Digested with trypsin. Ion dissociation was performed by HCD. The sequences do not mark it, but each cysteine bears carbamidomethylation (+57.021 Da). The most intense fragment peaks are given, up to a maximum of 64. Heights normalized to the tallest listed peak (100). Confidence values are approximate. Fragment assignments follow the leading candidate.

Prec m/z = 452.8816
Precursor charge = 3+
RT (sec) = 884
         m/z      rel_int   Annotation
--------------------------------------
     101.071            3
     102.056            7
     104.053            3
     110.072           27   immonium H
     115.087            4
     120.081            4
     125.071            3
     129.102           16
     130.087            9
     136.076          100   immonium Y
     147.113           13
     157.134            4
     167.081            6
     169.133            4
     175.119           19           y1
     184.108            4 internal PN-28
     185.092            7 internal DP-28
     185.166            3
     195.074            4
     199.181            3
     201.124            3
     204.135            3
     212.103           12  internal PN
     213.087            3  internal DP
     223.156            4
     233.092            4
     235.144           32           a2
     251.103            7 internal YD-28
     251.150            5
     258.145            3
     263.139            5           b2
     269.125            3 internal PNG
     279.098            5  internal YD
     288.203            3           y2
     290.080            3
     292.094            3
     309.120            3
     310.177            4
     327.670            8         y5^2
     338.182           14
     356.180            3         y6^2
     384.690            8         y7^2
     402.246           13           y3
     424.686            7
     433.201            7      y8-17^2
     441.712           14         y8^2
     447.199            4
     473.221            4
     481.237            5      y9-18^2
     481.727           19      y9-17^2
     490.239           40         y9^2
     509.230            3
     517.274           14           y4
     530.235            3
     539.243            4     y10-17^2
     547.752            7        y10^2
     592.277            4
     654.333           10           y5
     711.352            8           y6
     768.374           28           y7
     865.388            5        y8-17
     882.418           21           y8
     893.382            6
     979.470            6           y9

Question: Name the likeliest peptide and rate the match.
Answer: VYDPNGGHDNLR
P(correct): 0.99
Runners-up: none in contention

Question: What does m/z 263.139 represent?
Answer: m/z 263.139 is due to b2, that is, the first 2 residues (VY), charge 1+.